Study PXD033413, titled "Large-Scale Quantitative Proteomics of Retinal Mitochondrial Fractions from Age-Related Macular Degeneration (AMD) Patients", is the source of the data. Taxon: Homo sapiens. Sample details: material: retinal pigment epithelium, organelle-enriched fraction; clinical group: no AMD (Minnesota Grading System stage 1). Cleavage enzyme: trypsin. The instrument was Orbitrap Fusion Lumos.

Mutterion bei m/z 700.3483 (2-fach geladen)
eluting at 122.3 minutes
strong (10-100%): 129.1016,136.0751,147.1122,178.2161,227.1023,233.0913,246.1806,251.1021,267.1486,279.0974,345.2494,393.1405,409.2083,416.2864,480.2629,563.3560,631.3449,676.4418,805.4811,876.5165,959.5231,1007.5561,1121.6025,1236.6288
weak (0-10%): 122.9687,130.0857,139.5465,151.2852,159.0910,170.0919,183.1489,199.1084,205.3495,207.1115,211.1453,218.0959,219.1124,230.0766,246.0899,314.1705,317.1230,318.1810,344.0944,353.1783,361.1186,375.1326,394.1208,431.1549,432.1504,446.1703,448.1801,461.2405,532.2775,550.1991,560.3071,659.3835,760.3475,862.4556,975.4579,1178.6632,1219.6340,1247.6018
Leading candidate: YDNMAELFAVVK
ID confidence: high, 99%
Next best: nothing close
PTMs: none
Molecular formula: C64H98N14O19S
Calculated mass: 1398.6853 Da
Intensity explained: 70%
Bonds covered: 11 of 11
From protein: Vacuolar protein sorting-associated protein 28 homolog (VPS28, Q9UK41)
Location: 36-47
Species: Homo sapiens
Order not fixed by the main ion series: none
Marked peaks: Imm-Y 136.0751 | y8 876.5165 | b3 393.1405 | b2 279.0974 | y7 805.4811 | a2 251.1021 | y2 246.1806 | y10 1121.6025 | y6 676.4418 | y5 563.3560 | y4 416.2864 | y11 1236.6288 | y3 345.2494 | y9 1007.5561 | y1 147.1122 | y1-H2O 129.1016 | AELF internal 461.2405 | DN internal 230.0766 | NM-CO internal 218.0959 | NM internal 246.0899 | DNM internal 361.1186 | y1-NH3 130.0857 | b3-H2O 375.1326 | FAV internal 318.1810 | FA internal 219.1124 | AEL internal 314.1705 | NMAE internal 446.1703